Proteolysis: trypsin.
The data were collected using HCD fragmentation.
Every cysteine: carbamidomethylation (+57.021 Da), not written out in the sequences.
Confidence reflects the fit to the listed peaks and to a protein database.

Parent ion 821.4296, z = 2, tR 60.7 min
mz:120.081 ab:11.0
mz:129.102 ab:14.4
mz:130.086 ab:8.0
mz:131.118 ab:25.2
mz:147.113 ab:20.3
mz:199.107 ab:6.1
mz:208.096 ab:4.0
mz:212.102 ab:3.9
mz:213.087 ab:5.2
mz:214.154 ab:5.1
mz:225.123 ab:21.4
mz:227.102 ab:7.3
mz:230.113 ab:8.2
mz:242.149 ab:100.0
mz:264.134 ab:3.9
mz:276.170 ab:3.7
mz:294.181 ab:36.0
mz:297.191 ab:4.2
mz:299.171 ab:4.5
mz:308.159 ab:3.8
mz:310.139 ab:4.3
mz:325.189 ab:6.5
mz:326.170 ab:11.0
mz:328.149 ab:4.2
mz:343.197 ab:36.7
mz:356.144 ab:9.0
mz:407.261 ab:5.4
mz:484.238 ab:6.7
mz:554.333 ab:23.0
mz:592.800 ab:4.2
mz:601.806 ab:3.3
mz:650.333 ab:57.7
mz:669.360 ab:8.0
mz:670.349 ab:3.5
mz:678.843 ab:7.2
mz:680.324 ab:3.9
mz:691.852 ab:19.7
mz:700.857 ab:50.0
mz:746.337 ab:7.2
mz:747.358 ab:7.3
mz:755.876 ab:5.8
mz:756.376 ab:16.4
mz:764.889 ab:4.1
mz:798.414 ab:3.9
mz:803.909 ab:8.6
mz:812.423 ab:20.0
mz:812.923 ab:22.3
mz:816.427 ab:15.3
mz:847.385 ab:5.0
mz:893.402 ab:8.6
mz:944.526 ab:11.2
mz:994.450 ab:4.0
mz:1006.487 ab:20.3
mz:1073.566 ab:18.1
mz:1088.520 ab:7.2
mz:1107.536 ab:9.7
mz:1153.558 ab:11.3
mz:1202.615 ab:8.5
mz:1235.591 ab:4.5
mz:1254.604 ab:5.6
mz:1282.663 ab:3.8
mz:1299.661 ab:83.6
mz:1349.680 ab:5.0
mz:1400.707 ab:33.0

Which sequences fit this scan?
- LQTPEEKFDFLFK 99%

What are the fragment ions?
147.11 [y1], 294.18 [y2], 407.26 [y3], 554.33 [y4], 669.36 [y5], 816.43 [y6], 944.53 [y7], 1073.57 [y8], 1202.62 [y9], 601.81 [y9++], 1299.66 [y10], 650.33 [y10++], 1400.71 [y11], 700.86 [y11++], 764.89 [y12++], 242.15 [b2], 343.20 [b3], 1088.52 [b9], 1235.59 [b10], 129.10 [y1-H2O], 130.09 [y1-NH3], 276.17 [y2-H2O], 798.41 [y6-H2O], 592.80 [y9-H2O++], 691.85 [y11-H2O++], 755.88 [y12-H2O++], 756.38 [y12-NH3++], 225.12 [b2-NH3], 325.19 [b3-H2O], 326.17 [b3-NH3], 680.32 [b6-H2O], 214.15 [a2], 812.42 [precursor-H2O++], 812.92 [precursor-NH3++], 199.11 [int. TP], 212.10 [int. QT-H2O], 227.10 [int. PE], 230.11 [int. QT], 310.14 [int. TPE-H2O], 328.15 [int. TPE], 356.14 [int. PEE], 484.24 [int. PEEK], 746.34 [int. PEEKFD], 120.08 [Imm-F]

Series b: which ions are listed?
b2, b3, b9 and b10.

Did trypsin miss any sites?
Yes, 1: after K7.

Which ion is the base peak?
mz=242.149; ion=b2; description=the first 2 residues (LQ), charge 1+